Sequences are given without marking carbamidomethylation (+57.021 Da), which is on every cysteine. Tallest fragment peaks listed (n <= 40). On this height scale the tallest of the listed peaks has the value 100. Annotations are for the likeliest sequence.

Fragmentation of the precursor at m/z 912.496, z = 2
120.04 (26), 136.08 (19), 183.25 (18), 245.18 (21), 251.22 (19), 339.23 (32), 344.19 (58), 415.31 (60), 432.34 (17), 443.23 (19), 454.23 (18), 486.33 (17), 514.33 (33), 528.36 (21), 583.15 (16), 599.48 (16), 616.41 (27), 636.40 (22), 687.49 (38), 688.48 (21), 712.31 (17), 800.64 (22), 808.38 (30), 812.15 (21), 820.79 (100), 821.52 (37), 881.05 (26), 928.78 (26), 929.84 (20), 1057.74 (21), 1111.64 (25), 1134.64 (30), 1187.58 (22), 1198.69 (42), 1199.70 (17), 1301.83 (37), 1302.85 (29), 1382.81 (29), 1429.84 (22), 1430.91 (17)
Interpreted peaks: 432.34 = y4, 616.41 = y6, 687.49 = y7, 800.64 = y8, 928.78 = y9, 1057.74 = y10, 1301.83 = y12, 1429.84 = y13, 820.79 = y15++, 415.31 = y4-NH3, 528.36 = y5-NH3, 599.48 = y6-NH3, 688.48 = y7 M+1, 1302.85 = y12 M+1, 1430.91 = y13 M+1
Suggested sequence: LAPLQDEEQIAALSGIR [near certain]
Modifications: none; Molecular formula: C79H134N22O27; Calculated monoisotopic mass: 1822.9789 Da; Share of listed intensity explained: 43%; Bond coverage: 9 of 16; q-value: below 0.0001; Taxon: Toxoplasma gondii

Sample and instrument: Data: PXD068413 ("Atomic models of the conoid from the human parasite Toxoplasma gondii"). The sample was obtained from Toxoplasma gondii. Enzyme used for proteolysis: trypsin. Instrument used: Orbitrap Eclipse. Expect fragment mass errors of up to 0.5 m/z.